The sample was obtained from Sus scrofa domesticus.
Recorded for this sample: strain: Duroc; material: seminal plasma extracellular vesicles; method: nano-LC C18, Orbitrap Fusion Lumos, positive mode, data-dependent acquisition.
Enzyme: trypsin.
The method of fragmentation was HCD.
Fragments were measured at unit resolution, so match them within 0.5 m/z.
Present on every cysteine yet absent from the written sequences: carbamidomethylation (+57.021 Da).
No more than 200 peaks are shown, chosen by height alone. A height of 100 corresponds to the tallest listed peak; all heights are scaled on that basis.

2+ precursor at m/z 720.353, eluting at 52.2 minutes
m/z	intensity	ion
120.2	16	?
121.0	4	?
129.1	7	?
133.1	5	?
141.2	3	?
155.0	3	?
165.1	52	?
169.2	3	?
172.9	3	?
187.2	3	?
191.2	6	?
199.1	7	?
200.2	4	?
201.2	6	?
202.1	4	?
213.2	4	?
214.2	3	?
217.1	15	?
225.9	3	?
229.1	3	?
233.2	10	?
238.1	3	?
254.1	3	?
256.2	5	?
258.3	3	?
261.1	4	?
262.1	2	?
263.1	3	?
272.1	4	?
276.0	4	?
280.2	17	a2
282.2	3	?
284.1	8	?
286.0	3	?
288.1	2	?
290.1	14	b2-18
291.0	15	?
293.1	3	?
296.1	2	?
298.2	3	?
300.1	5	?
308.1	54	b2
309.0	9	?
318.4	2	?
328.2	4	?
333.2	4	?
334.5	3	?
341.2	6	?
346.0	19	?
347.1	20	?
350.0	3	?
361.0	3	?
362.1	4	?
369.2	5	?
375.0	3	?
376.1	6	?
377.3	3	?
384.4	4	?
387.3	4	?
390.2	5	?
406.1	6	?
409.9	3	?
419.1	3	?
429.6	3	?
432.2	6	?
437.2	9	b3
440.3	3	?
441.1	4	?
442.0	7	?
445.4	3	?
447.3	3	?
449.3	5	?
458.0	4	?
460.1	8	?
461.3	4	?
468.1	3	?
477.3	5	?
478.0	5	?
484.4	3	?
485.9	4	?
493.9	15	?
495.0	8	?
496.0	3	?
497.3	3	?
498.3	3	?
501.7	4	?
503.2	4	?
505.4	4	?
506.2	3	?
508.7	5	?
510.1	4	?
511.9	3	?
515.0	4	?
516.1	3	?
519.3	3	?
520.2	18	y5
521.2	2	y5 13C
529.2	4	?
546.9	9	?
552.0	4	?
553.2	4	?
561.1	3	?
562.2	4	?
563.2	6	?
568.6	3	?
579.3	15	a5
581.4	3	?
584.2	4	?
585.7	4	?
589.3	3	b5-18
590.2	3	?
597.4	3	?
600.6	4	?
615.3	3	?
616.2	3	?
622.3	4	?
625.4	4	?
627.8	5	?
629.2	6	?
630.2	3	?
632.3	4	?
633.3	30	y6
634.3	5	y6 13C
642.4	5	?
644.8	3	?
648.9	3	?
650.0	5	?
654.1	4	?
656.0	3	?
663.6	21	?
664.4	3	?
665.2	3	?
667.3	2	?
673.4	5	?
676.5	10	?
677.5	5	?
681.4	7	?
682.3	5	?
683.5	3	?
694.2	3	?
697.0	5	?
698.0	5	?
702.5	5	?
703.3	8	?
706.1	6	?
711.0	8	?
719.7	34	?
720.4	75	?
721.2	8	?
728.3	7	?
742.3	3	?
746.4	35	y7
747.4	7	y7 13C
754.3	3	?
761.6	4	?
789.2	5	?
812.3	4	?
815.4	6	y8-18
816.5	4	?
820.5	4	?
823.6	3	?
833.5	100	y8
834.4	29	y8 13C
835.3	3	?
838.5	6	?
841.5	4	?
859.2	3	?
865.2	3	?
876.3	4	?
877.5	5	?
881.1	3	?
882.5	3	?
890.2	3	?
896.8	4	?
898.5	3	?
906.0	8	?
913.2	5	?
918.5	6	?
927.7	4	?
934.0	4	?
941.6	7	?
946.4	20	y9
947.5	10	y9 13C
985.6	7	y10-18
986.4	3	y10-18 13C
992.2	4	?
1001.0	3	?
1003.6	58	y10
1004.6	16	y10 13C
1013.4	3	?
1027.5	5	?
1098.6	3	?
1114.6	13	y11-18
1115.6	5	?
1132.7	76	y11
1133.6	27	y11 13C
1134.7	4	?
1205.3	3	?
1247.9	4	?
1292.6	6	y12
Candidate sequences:
- FCEGLSILNRGSS 99%
Mods: only the fixed ones | Calculated monoisotopic mass: 1438.6875 Da | Cleavages seen: 8 of 12 | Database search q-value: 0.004 | Measured neutral mass: 1438.691 Da | Cleavage: one end was not made by the enzyme | Residues whose order the peaks leave open: N9-S13